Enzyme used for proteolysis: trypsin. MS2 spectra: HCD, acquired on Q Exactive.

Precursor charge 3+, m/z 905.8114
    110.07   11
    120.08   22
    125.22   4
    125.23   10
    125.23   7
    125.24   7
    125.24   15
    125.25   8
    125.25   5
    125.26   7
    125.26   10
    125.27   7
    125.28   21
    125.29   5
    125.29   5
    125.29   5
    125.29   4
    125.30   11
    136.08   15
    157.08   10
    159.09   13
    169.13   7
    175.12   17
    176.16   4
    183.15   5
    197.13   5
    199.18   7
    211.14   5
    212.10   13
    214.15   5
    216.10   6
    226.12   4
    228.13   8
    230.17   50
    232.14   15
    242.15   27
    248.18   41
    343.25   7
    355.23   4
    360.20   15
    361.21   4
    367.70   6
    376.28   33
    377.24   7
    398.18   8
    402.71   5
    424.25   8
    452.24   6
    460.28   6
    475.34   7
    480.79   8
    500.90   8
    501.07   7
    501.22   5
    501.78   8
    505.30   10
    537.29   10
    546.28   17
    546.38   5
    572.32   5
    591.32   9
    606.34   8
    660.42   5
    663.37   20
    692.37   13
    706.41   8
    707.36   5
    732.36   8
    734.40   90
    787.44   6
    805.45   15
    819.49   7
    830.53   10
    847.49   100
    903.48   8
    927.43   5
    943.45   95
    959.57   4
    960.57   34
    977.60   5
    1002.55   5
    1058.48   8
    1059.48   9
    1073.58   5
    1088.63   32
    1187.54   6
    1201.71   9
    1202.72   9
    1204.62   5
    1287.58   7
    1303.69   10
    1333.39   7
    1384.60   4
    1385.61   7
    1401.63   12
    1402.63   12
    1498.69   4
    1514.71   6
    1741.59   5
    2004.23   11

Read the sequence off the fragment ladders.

Given a precursor m/z of 905.8114 and a charge of 3+, the neutral mass equals 2714.412 Da.

y ladder, starting at 19.018 for water plus a proton, read from the C-terminus:
y1 175.12: +156.10 = R
y2 232.14: +57.02 = G
y3 360.20: +128.06 = Q
y4 546.28: +186.08 = W
y5 732.36: +186.08 = W
y7 943.45: +211.09 = a gap consistent with N + P
y8 1058.48: +115.03 = D
y10 1287.58: +229.10 = a gap consistent with Q + T
y11 1401.63: +114.05 = N
y12 1514.71: +113.08 = L/I
Final y -> MH+: 1200.71 = a stretch of undetermined residues

The b-ion series, read from the N-terminus, with a start of 1.007 (one proton):
b1 377.24: +376.23 = F with the terminal +229.16
b2 505.30: +128.06 = Q
b3 606.34: +101.04 = T
b4 663.37: +57.03 = G
b5 734.40: +71.03 = A
b6 847.49: +113.09 = L/I
b7 960.57: +113.08 = L/I
b8 1088.63: +128.06 = Q
b9 1201.71: +113.08 = L/I

These singly charged ions give only part of the sequence: [TMT6plex]-FQTGALLQLLN<gap 229.10>D<gap 211.09>WWQGR. L = Leu or Ile.

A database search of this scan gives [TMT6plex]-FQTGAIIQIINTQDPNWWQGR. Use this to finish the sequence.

TQ weighs 229.106, for the gap of 229.10.
PN weighs 211.096, for the gap of 211.09.
The peptide's calculated mass is 2714.413 Da.

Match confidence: 99%
Labelled peaks: 175.12: y1 | 232.14: y2 | 360.20: y3 | 546.28: y4 | 732.36: y5 | 943.45: y7 | 1058.48: y8 | 1287.58: y10 | 1401.63: y11 | 1514.71: y12 | 377.24: b1 | 505.30: b2 | 606.34: b3 | 663.37: b4 | 734.40: b5 | 847.49: b6 | 960.57: b7 | 1088.63: b8 | 1201.71: b9 | 1384.60: y11-NH3 | 706.41: a5 | 819.49: a6 | 212.10: int. PN | 214.15: int. IQ-CO | 216.10: int. NT | 228.13: int. IN | 242.15: int. IQ | 355.23: int. IIQ | 398.18: int. PNW | 501.22: int. WWQ | 120.08: imm. F | 159.09: imm. W | 230.17: tag ion | 1059.48: y8 isotope | 1202.72: b9 isotope | 1385.61: y11-NH3 isotope | 1402.63: y11 isotope